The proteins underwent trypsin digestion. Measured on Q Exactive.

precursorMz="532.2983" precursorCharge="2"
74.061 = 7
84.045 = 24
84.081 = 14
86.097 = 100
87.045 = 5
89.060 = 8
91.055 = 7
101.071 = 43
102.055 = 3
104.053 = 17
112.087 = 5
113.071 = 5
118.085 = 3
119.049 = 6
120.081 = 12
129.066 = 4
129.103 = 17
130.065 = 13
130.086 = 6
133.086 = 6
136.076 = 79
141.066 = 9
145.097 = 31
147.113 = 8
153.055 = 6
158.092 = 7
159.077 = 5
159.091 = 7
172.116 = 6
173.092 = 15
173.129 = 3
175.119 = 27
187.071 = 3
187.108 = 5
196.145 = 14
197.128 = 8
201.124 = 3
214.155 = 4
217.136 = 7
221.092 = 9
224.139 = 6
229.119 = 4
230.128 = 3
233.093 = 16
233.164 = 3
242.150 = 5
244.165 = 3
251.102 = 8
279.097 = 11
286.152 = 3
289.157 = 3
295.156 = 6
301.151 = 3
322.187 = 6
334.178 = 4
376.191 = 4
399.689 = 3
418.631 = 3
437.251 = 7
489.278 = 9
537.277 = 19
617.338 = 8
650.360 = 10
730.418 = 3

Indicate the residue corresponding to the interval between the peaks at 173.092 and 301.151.
Between the peaks lies a gap of 128.059, matching glutamine (Q), for which the residue mass is 128.059.

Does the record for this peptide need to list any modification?
No modification to report.

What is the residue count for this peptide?
Peptide length = 9 residues.

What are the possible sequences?
TAQLLSQFR, firm, 99%

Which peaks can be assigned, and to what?
m/z 175.119: y1
m/z 322.187: y2
m/z 537.277: y4
m/z 650.360: y5
m/z 173.092: b2
m/z 301.151: b3
m/z 158.092: y1-NH3
m/z 437.251: y7-H2O++
m/z 74.061: a1
m/z 145.097: a2
m/z 84.045: immonium Q-NH3
m/z 86.097: immonium L/I
m/z 101.071: immonium Q
m/z 112.087: immonium R-NH3
m/z 120.081: immonium F